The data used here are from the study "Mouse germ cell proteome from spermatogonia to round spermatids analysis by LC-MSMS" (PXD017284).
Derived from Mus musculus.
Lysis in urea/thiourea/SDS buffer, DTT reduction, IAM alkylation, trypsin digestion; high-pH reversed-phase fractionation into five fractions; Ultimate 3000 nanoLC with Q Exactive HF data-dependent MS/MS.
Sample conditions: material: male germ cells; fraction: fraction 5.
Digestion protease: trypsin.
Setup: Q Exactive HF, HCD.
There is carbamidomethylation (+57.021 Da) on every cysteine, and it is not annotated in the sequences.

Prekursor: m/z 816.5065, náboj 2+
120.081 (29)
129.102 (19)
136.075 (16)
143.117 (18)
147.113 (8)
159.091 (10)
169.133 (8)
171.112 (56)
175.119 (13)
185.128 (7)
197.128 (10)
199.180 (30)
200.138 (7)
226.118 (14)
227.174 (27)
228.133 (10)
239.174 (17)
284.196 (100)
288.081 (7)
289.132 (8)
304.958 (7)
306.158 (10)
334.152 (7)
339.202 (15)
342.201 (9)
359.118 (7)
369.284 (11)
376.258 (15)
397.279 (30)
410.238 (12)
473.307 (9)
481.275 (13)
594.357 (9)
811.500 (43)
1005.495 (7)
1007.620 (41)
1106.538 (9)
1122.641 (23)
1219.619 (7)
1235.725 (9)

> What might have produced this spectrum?
#1 AVLLIDPVPQIAALAK: secure

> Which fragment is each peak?
* 147.11 = y1
* 473.31 = y5
* 811.50 = y8
* 1007.62 = y10
* 1122.64 = y11
* 1235.73 = y12
* 171.11 = b2
* 284.20 = b3
* 397.28 = b4
* 129.10 = y1-H2O
* 200.14 = y2-H2O
* 143.12 = a2
* 369.28 = a4
* 169.13 = int. PV-CO
* 185.13 = int. IA
* 197.13 = int. PV
* 199.18 = int. LL-CO
* 226.12 = int. PQ
* 227.17 = int. LL
* 339.20 = int. PQI
* 342.20 = int. LID
* 410.24 = int. PQIA
* 481.28 = int. PQIAA
* 594.36 = int. PQIAAL

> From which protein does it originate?
Condensin complex subunit 1 (Ncapd2, Q8K2Z4), residues 1125 to 1140.

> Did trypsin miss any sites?
Missed sites: 0.

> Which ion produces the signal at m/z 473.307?
It is y5 at m/z 473.307: the last 5 residues (AALAK), charge 1+.